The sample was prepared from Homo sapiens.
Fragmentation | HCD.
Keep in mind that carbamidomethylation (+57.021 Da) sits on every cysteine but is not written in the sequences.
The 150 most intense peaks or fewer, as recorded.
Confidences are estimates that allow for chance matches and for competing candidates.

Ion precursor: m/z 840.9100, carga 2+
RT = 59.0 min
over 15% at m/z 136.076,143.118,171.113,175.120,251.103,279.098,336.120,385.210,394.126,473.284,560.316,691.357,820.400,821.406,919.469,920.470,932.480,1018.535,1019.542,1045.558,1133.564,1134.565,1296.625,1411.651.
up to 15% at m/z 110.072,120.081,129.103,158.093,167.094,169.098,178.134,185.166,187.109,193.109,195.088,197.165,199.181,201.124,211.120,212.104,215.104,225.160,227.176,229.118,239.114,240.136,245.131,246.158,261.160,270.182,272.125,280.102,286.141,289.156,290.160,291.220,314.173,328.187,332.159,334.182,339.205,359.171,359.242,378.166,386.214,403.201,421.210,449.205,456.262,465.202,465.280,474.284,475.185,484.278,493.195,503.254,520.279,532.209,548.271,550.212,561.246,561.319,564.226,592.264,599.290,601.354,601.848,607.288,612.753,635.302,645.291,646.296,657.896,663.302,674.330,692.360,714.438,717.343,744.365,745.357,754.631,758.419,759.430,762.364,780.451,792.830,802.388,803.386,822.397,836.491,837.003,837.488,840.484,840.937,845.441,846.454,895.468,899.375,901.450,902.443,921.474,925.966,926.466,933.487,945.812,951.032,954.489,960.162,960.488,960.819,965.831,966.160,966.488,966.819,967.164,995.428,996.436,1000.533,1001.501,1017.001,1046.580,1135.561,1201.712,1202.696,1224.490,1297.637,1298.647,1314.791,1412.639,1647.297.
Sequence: GLVDYDVVEMSNLAR [90%]
Molecular formula: C72H117N19O25S
Calculated mass: 1679.8189 Da
Precursor error: -8.0 ppm
Bond coverage: 13 of 14
Order taken from the database: G1-L2
Marked peaks: 136.076 Y immonium, 143.118 a2, 158.093 y1-17, 171.113 b2, 175.120 y1, 187.109 VD-28 internal, 201.124 VE-28 internal, 215.104 VD internal, 229.118 VE internal, 246.158 y2, 251.103 DY-28 internal, 270.182 b3, 279.098 DY internal, 280.102 DY internal 13C, 314.173 DVV internal, 328.187 LVD internal, 359.242 y3, 378.166 VDY internal, 385.210 b4, 386.214 b4 13C, 394.126 DYD internal, 456.262 y4-17, 473.284 y4, 474.284 y4 13C, 493.195 VDYD internal, 520.279 a5, 548.271 b5, 560.316 y5, 561.319 y5 13C, 635.302 a6, 645.291 b6-18, 646.296 b6-18 13C, 663.302 b6, 674.330 y6-17, 691.357 y6, 692.360 y6 13C, 744.365 b7-18, 762.364 b7, 802.388 y7-18, 803.386 y7-18 13C, 820.400 y7, 821.406 y7 13C, 901.450 y8-18, 919.469 y8, 920.470 y8 13C, 921.474 y8 13C2, 1000.533 y9-18, 1001.501 y9-17, 1018.535 y9, 1019.542 y9 13C, 1133.564 y10, 1134.565 y10 13C, 1135.561 y10 13C2, 1296.625 y11, 1297.637 y11 13C, 1298.647 y11 13C2, 1411.651 y12